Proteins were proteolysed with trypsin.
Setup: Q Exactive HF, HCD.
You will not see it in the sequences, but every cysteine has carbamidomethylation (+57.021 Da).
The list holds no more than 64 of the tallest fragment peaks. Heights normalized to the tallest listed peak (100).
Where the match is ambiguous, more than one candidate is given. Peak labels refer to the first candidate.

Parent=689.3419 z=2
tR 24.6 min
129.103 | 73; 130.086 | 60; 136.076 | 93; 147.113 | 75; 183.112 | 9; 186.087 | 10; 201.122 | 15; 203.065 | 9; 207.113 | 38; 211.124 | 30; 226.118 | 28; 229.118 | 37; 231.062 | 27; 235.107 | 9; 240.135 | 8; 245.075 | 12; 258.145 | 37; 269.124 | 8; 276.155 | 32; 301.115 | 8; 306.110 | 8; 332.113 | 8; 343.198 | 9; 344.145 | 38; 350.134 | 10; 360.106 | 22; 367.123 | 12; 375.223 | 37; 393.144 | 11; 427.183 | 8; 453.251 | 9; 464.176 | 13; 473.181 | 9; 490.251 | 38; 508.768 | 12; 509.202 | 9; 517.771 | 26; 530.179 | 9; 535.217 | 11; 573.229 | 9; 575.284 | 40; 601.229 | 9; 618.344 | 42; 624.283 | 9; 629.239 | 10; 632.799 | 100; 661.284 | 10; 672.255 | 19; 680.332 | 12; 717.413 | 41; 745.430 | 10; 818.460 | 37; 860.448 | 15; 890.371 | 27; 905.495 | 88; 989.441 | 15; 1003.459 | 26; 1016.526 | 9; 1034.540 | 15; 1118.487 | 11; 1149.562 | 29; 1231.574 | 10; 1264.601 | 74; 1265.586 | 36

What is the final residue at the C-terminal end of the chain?
K, lysine.

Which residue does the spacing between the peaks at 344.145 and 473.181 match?
Taking the difference yields 129.036, in agreement with glutamate (E), residue mass 129.043.

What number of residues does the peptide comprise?
Its length is 12 residues.

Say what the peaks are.
y1-H2O	129.10
y1-NH3	130.09
y1	147.11
a2	201.12
internal-N[+0.9840]D-CO	203.07
b2	229.12
internal-N[+0.9840]D	231.06
internal-DE	245.08
y2-H2O	258.15
y2	276.16
internal-VKD	343.20
b3	344.15
internal-N[+0.9840]DE	360.11
y3	375.22
y8^2	453.25
b4	473.18
y4	490.25
y9-H2O^2	508.77
y9^2	517.77
y10^2	575.28
y5	618.34
y11-NH3^2	624.28
y11^2	632.80
precursor-H2O^2	680.33
y6	717.41
y7	818.46
y8	905.50
b9	1003.46
y9-H2O	1016.53
y9	1034.54
y10	1149.56
b11	1231.57
y11	1264.60

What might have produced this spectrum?
IN[+0.9840]DESTVKDVEK (confident)

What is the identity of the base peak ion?
The peak at m/z 632.799 is the ion y11^2, which here means the last 11 residues (NDESTVKDVEK), charge 2+.

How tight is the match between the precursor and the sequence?
The mass error is +1.6 ppm, as the calculated m/z is 689.3408.

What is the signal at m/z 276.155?
At m/z 276.155 the ion is y2, which denotes the last 2 residues (EK), charge 1+.